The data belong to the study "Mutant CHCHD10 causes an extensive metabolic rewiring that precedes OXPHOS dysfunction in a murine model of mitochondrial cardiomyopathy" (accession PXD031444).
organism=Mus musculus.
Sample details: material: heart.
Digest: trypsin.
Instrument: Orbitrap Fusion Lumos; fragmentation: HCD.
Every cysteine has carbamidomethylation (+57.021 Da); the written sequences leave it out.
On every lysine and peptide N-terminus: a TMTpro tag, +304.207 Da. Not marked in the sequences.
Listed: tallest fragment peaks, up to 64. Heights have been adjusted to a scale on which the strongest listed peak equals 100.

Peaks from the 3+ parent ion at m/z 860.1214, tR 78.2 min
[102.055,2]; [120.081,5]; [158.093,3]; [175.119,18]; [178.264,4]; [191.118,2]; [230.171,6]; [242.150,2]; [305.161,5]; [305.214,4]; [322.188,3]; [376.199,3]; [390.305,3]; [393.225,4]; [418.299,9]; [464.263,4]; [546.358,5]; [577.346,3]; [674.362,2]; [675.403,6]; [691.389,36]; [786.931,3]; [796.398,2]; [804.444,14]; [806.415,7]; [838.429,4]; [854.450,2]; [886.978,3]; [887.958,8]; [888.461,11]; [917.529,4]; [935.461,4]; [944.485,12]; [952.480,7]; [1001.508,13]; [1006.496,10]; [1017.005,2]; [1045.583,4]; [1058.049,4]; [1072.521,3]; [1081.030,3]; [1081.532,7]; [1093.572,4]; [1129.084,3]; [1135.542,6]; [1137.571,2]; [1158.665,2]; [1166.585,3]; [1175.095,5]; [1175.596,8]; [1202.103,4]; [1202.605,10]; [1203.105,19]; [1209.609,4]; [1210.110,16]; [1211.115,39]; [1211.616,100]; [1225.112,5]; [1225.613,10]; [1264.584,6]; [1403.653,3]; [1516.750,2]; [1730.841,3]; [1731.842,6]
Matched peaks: y1 +R at 175.119, y2 +F at 322.188, y3 +A at 393.225, y4 +A at 464.263, y5 +L at 577.346, y6 +N at 691.389, y7 +N(+0.98) at 806.415, y8 +E at 935.461, y9 +A at 1006.496, y10 +E at 1135.542, y11 +E at 1264.584, y15²⁺ at 887.958, y16²⁺ +E at 952.480, y17²⁺ +E at 1017.005, y18²⁺ +Q at 1081.030, b1 +L at 418.299, b2 +Q at 546.358, b3 +E at 675.403, b4 +E at 804.444, b5 +I at 917.529, b6 +Q at 1045.583, b7 +L at 1158.665, b10²⁺ +REE at 786.931, b12²⁺ +AE at 886.978, b13²⁺ +N(+0.98) at 944.485, b14²⁺ +N at 1001.508, b15²⁺ +L at 1058.049, b16²⁺ +A at 1093.572, b17²⁺ +A at 1129.084, y1-NH3 at 158.093, y2-NH3 at 305.161, y3-NH3 at 376.199, y6-NH3 at 674.362, y12-NH3 at 1403.653, y13-NH3 at 1516.750, y18-NH3²⁺ at 1072.521, a1 at 390.305, parent-NH3³⁺ at 854.450, internal IQ at 242.150, immonium E at 102.055, immonium F at 120.081, intact tag at 305.214, y15²⁺+i at 888.461
Sequences that fit:
1. LQEEIQLREEAEN(+0.98)NLAAFR (confident)
PTMs: deamidation on N13
Formula: C105[13C]7H181N29[15N]2O38
Calculated monoisotopic mass: 2577.3359 Da
Mass error: +2.5 ppm
Matched intensity: 50%
Backbone bonds with an ion: 18 of 18
Protein: Desmin (Des, P31001)
Residues: 193-211
Protein's organism: Mus musculus
Measured neutral mass: 2577.342 Da
Residues the ladder does not order: none